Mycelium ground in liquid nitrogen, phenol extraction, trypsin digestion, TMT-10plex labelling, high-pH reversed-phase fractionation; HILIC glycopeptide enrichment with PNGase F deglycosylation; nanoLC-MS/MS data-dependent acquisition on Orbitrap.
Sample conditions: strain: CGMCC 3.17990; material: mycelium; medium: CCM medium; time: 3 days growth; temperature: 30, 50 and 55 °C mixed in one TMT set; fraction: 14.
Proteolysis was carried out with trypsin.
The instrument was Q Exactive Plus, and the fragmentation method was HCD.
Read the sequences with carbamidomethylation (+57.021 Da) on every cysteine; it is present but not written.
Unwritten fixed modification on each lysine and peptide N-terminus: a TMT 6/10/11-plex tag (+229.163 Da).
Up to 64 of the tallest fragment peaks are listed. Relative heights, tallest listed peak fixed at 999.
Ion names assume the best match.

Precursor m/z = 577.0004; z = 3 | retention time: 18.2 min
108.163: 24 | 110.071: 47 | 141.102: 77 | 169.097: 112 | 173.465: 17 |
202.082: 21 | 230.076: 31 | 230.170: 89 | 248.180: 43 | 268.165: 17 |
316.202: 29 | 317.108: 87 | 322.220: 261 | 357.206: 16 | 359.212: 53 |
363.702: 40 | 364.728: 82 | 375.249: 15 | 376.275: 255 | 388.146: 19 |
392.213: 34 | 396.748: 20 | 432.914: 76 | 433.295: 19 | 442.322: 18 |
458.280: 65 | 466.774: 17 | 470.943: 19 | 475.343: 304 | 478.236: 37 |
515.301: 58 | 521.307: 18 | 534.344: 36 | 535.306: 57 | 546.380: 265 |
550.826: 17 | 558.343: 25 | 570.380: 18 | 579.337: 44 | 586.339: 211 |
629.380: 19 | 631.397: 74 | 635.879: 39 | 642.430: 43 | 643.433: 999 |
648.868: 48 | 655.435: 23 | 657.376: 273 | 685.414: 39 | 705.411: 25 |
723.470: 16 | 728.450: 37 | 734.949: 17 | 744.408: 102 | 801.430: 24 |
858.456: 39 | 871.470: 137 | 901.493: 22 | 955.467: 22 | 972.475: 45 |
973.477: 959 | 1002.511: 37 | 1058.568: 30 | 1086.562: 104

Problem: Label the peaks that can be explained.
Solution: 141.102 PA-CO internal, 169.097 PA internal, 202.082 SGG internal, 230.076 GGD internal, 230.170 intact tag, 268.165 PAV internal, 317.108 SGGD internal, 322.220 y4++, 359.212 b1, 376.275 y1, 458.280 b2, 475.343 y2, 515.301 b3, 546.380 y3, 558.343 a4, 586.339 b4, 629.380 a5, 643.433 y4, 657.376 b5, 744.408 b6, 801.430 b7, 858.456 b8, 955.467 b9-H2O, 973.477 b9, 1058.568 a10, 1086.562 b10

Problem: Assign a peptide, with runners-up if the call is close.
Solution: EVGAASGGDIPAVK
Match probability: 0.99